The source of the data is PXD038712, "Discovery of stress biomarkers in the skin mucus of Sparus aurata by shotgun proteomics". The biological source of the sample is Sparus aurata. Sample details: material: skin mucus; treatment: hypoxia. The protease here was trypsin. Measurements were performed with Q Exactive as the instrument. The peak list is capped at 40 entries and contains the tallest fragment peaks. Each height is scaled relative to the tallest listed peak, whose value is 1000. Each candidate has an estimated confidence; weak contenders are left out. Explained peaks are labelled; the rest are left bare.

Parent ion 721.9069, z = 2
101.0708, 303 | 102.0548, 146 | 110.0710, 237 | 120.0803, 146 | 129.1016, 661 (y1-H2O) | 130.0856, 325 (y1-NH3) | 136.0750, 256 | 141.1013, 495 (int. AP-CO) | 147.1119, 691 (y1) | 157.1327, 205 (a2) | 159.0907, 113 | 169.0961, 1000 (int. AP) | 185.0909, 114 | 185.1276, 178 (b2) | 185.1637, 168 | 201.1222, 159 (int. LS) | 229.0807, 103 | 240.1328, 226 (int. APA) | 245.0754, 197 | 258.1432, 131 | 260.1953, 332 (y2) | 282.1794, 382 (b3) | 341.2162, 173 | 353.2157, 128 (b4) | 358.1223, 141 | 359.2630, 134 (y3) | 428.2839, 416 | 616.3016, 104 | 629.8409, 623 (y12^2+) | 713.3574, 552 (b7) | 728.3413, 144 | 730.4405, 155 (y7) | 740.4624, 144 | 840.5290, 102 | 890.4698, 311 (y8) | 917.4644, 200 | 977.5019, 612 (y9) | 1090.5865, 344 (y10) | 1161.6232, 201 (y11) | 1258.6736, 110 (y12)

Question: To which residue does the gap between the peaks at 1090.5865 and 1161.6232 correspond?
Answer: The match is alanine (A): gap 71.0367, residue mass 71.0371.

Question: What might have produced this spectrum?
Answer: IAPALSC[Carbamidomethyl]GNTVVIK
Posterior probability: 99%

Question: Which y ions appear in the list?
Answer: y1, y2, y3, y7, y8, y9, y10, y11 and y12.

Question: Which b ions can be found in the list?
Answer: b2, b3, b4 and b7.